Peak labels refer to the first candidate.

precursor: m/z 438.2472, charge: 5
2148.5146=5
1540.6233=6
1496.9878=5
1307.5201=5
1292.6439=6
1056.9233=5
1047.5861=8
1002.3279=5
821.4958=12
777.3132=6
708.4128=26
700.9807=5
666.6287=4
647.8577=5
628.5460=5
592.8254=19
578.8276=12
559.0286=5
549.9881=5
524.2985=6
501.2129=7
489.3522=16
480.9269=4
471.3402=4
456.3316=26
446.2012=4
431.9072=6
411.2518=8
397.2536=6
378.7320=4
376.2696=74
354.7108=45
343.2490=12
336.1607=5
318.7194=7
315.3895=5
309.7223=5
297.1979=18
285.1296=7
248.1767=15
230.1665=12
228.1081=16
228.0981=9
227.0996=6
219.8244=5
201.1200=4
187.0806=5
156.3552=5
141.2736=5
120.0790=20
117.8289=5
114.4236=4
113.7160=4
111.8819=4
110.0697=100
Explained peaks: 376.2696 y1; 489.3522 y2; 343.2490 b1; 456.3316 b2; 297.1979 b3^2+; 708.4128 b4; 354.7108 b4^2+; 821.4958 b5; 411.2518 b5^2+; 1047.5861 b7; 524.2985 b7^2+; 592.8254 b8^2+; 471.3402 y2-H2O; 227.0996 internal PE; 285.1296 internal HF; 501.2129 internal PEHH; 110.0697 imm(H); 120.0790 imm(F); 230.1665 cleaved tag
Assignment: [TMT6plex]-LIHDLPEHHFETLK[TMT6plex]
Probability: 0.99
PTMs: a TMT 6/10/11-plex tag on the N-terminus and a TMT 6/10/11-plex tag on K14 | Calculated mass: 2186.2254 Da | Explained intensity: 67% | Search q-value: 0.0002 | Protein: Rho GTPase-activating protein 21 (Arhgap21, Q6DFV3) | Location: 1256-1269 | Observed mass: 2186.200 Da

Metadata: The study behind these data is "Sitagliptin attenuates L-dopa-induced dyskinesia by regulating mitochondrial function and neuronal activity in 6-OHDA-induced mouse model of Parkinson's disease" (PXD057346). organism=Mus musculus. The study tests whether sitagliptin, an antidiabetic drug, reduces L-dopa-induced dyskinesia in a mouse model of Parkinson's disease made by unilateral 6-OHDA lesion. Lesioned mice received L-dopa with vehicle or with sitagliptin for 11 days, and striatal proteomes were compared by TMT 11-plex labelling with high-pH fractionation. Conditions of this sample: run type: fraction series; material: striatum; mixed conditions: vehicle + L-dopa and sitagliptin + L-dopa; fraction: fraction 03. Enzymatic digestion was performed using trypsin. Tandem mass spectra were obtained on Orbitrap Exploris 240 by means of HCD fragmentation.